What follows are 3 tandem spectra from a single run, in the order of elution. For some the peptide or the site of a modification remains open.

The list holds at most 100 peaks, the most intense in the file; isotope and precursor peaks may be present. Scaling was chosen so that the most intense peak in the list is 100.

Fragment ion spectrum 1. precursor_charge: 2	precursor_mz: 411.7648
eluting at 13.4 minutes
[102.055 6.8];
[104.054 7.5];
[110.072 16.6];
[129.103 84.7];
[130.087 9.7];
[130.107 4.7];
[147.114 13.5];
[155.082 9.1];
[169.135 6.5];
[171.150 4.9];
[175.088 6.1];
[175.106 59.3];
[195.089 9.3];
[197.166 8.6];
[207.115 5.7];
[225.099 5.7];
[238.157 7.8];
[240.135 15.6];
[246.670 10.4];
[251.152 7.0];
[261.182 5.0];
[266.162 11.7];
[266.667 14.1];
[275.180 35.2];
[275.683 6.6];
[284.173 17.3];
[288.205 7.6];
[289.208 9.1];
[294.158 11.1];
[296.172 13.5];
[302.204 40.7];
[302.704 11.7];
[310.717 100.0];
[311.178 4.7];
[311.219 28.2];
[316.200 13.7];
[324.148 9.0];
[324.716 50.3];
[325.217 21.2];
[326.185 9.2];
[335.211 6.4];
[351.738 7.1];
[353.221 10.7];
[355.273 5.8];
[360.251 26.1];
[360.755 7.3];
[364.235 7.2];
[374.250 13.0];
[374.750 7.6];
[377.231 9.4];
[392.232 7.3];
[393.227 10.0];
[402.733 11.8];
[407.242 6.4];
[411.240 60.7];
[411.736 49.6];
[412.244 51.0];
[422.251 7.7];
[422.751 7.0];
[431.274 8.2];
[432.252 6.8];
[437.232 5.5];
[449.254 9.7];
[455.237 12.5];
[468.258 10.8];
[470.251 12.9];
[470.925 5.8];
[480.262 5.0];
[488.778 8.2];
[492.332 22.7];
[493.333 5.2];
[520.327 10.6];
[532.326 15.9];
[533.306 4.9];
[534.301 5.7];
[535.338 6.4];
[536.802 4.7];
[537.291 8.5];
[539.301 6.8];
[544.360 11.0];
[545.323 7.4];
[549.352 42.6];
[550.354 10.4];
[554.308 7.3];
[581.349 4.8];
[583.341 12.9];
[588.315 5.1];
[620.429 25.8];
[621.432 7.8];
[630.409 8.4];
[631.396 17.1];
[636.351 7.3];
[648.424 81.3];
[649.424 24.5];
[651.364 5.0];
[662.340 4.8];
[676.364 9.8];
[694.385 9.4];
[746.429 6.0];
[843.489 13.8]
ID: KLIHGVVG (almost certain, 98%)
Elemental formula: C38H67N11O9
Monoisotopic mass: 821.5123 Da
Cleavages seen: 6 of 7
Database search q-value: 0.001
Order not shown by the fragments: K1-L2
Labelled peaks: 175.106: y2, 468.258: y5, 581.349: y6, 355.273: b3, 492.332: b4, 246.670: b4^2, 549.352: b5, 275.180: b5^2, 648.424: b6, 324.716: b6^2, 374.250: b7^2, 238.157: b4-17^2, 532.326: b5-17, 266.667: b5-17^2, 630.409: b6-18, 631.396: b6-17, 316.200: b6-17^2, 620.429: a6, 294.158: int. HGV, 364.235: int. LIH, 393.227: int. HGVV, 407.242: int. IHGV, 110.072: Imm-H, 275.683: b5^2 isotope, 325.217: b6^2 isotope, 374.750: b7^2 isotope, 493.333: b4 isotope, 550.354: b5 isotope, 621.432: a6 isotope, 649.424: b6 isotope

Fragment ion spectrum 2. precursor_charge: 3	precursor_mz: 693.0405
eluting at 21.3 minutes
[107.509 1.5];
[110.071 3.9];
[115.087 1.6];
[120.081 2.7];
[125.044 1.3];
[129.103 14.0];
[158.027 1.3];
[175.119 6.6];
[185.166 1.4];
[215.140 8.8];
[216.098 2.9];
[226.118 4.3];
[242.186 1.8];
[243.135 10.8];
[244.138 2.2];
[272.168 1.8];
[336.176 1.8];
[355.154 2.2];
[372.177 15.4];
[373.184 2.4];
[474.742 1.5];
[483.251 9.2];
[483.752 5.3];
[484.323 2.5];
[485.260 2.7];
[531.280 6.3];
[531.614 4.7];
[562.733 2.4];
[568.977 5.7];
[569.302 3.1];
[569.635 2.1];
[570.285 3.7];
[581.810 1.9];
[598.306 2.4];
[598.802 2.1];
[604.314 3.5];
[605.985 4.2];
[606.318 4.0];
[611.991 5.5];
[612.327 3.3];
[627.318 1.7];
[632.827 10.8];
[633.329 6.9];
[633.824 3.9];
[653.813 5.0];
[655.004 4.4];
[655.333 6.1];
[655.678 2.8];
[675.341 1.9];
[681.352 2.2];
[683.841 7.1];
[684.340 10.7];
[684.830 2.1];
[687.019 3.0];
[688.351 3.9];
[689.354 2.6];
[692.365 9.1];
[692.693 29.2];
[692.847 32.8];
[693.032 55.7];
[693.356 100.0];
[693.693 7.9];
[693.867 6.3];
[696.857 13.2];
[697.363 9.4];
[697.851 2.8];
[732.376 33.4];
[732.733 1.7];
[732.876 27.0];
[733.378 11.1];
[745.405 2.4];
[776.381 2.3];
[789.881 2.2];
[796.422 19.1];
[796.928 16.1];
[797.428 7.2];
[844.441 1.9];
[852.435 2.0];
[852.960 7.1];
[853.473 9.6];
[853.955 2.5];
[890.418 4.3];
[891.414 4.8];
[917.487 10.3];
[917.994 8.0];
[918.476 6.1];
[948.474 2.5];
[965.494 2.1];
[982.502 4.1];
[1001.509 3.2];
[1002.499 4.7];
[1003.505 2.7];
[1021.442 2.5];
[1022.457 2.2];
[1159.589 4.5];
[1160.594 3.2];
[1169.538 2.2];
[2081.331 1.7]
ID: LEELKAQGIEPYGGRYPR as its M+1 isotope (almost certain, 99%)
Elemental formula: C93H146N26O28
Monoisotopic mass: 2075.0800 Da
Cleavages seen: 11 of 17
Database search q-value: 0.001
Order not shown by the fragments: I9-E10, P11-Y16
Labelled peaks: 175.119: y1, 272.168: y2, 965.494: y8, 483.251: y8^2, 604.314: y10^2, 632.827: y11^2, 696.857: y12^2, 732.376: y13^2, 796.422: y14^2, 852.960: y15^2, 568.977: y15^3, 917.487: y16^2, 611.991: y16^3, 655.004: y17^3, 243.135: b2, 372.177: b3, 485.260: b4, 688.351: y6-17, 948.474: y8-17, 474.742: y8-17^2, 844.441: y15-17^2, 852.435: b8-17, 215.140: a2, 687.019: prec-17^3, 242.186: int. LK, 244.138: b2 isotope, 373.184: b3 isotope, 483.752: y8^2 isotope, 612.327: y16^3 isotope, 633.329: y11^2 isotope, 655.333: y17^3 isotope, 689.354: y6-17 isotope, 697.363: y12^2 isotope, 732.876: y13^2 isotope, 733.378: y13^2 2nd isotope, 796.928: y14^2 isotope, 797.428: y14^2 2nd isotope, 917.994: y16^2 isotope

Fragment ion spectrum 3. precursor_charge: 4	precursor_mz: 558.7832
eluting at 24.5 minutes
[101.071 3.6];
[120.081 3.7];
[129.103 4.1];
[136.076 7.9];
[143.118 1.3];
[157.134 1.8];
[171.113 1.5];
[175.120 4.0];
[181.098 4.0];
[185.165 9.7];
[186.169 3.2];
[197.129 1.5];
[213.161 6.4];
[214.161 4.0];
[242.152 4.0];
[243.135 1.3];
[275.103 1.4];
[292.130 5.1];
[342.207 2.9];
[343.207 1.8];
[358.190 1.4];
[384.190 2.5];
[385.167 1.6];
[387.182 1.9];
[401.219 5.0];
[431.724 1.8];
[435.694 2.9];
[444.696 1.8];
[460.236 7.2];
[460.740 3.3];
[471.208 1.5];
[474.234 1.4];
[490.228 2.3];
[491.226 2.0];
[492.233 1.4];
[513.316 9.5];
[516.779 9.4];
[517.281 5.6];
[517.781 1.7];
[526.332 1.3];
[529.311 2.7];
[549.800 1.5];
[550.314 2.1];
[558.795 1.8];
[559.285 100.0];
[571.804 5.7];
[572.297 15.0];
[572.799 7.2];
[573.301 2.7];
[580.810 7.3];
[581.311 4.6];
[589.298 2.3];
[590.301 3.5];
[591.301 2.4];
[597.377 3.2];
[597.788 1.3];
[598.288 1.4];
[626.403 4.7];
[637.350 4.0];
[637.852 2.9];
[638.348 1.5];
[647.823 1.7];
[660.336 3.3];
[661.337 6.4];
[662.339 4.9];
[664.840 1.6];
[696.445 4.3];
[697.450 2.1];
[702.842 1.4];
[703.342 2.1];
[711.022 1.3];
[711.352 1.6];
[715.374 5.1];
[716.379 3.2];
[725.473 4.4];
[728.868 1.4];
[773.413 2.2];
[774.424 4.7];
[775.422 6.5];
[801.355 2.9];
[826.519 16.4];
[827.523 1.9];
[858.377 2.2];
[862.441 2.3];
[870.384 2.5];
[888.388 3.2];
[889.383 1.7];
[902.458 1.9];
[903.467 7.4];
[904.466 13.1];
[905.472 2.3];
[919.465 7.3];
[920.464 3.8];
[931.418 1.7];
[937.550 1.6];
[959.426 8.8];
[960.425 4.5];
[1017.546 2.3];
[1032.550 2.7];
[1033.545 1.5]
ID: T[Dehydrated]PERDGYSAIQLGFGEKPER (more likely than not, 65%) or TPERD[Dehydrated]GYSAIQLGFGEKPER (less likely, 10%) or TPE[Dehydrated]RDGYSAIQLGFGEKPER (less likely, 10%)
Labelled peaks (top candidate): 175.120: y1, 401.219: y3, 529.311: y4, 715.374: y6, 358.190: y6^2, 862.441: y7, 431.724: y7^2, 919.465: y8, 460.236: y8^2, 1032.550: y9, 516.779: y9^2, 580.810: y10^2, 637.350: y11^2, 181.098: b2, 801.355: b7, 888.388: b8, 444.696: b8^2, 959.426: b9, 384.190: y3-17, 571.804: y10-18^2, 572.297: y10-17^2, 292.130: b3-18, 870.384: b8-18, 435.694: b8-18^2, 471.208: b9-18^2, 143.118: int. LG-28, 171.113: int. LG, 242.152: int. IQ, 101.071: Imm-Q, 120.081: Imm-F, 136.076: Imm-Y, 460.740: y8^2 isotope, 517.281: y9^2 isotope, 517.781: y9^2 2nd isotope, 572.799: y10-17^2 isotope, 573.301: y10-17^2 2nd isotope, 581.311: y10^2 isotope, 637.852: y11^2 isotope, 638.348: y11^2 2nd isotope, 716.379: y6 isotope, 920.464: y8 isotope, 960.425: b9 isotope, 1033.545: y9 isotope

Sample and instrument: The material is from Desulfofundulus sp. TPOSR. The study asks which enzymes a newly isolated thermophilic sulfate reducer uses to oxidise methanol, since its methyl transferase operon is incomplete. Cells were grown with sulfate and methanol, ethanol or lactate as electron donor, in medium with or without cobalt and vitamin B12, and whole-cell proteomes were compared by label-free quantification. The sample: strain: TPOSR (DSM 110707); genome: GCF_011393055.1; material: cells; treatment: lactate (20 mM) as electron donor; time: mid-exponential phase. The digesting enzyme was trypsin. The instrument in this experiment was Orbitrap Exploris 480; ions were fragmented by HCD.